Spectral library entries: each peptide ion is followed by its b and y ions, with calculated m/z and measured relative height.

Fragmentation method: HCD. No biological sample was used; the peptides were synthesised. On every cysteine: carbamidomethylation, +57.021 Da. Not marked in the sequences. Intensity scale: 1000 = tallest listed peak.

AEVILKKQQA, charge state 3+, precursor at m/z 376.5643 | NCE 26
201.087; I=480 [b2]
218.114; I=40 [y2]
300.155; I=50 [b3]
301.685; I=40 [y5²⁺]
346.172; I=40 [y3]
358.227; I=280 [y6²⁺]
414.769; I=530 [y7²⁺]
455.790; I=90 [b8²⁺]
464.303; I=1000 [y8²⁺]
474.267; I=200 [y4]
519.819; I=370 [b9²⁺]
528.824; I=430 [y9²⁺]
602.362; I=360 [y5]
715.446; I=670 [y6]
828.530; I=170 [y7]

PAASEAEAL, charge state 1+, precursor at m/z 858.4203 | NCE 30
132.102; I=50 [y1]
169.097; I=550 [b2]
203.139; I=60 [y2]
240.134; I=1000 [b3]
327.166; I=460 [b4]
456.209; I=830 [b5]
527.246; I=730 [b6]
656.289; I=820 [b7]
727.326; I=540 [b8]

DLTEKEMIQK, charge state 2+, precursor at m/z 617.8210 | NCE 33
147.113; I=720 [y1]
229.118; I=920 [b2]
275.171; I=380 [y2]
330.166; I=290 [b3]
388.255; I=200 [y3]
388.720; I=120 [y6²⁺]
453.242; I=70 [y7²⁺]
459.209; I=100 [b4]
480.739; I=30 [b8²⁺]
503.766; I=1000 [y8²⁺]
519.296; I=290 [y4]
560.308; I=320 [y9²⁺]
587.304; I=70 [b5]
648.339; I=520 [y5]
716.346; I=430 [b6]
776.433; I=760 [y6]
847.387; I=560 [b7]
905.476; I=540 [y7]
960.471; I=330 [b8]
1006.524; I=910 [y8]
1088.529; I=80 [b9]

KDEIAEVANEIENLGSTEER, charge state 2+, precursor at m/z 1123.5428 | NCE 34
175.119; I=578 [y1]
244.129; I=656 [b2]
304.162; I=578 [y2]
373.172; I=562 [b3]
433.204; I=141 [y3]
486.256; I=469 [b4]
534.252; I=172 [y4]
557.293; I=422 [b5]
621.284; I=234 [y5]
678.305; I=1000 [y6]
686.336; I=656 [b6]
785.404; I=578 [b7]
791.389; I=359 [y7]
856.441; I=328 [b8]
905.432; I=766 [y8]
970.484; I=94 [b9]
1034.475; I=719 [y9]
1099.527; I=141 [b10]
1147.559; I=656 [y10]
1212.611; I=94 [b11]
1276.602; I=344 [y11]
1390.645; I=484 [y12]
1461.682; I=750 [y13]
1560.750; I=188 [y14]

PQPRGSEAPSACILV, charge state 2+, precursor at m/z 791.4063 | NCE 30
226.119; I=250 [b2]
231.170; I=180 [y2]
344.254; I=20 [y3]
412.206; I=40 [b8²⁺]
460.733; I=40 [b9²⁺]
479.272; I=20 [b4]
504.249; I=80 [b10²⁺]
539.767; I=250 [b11²⁺]
619.783; I=1000 [b12²⁺]
623.326; I=10 [b6]
676.325; I=360 [b13²⁺]
732.867; I=120 [b14²⁺]
752.369; I=110 [b7]
759.407; I=60 [y7]
823.406; I=340 [b8]
830.444; I=20 [y8]
920.458; I=10 [b9]
1007.490; I=50 [b10]
1078.528; I=250 [b11]
1238.558; I=160 [b12]
1351.642; I=110 [b13]
1356.694; I=110 [y13]

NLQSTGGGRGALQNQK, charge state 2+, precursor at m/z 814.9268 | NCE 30
147.113; I=360 [y1]
228.134; I=430 [b2]
275.171; I=100 [y2]
356.193; I=420 [b3]
389.214; I=400 [y3]
443.225; I=90 [b4]
517.273; I=110 [y4]
630.357; I=80 [y5]
637.334; I=330 [y13²⁺]
701.363; I=1000 [y14²⁺]
741.874; I=130 [b15²⁺]
757.905; I=260 [y15²⁺]
999.497; I=210 [b11]
1085.581; I=510 [y11]
1112.581; I=270 [b12]
1186.629; I=280 [y12]
1240.639; I=490 [b13]
1273.661; I=690 [y13]
1354.682; I=230 [b14]
1401.719; I=200 [y14]
1482.741; I=100 [b15]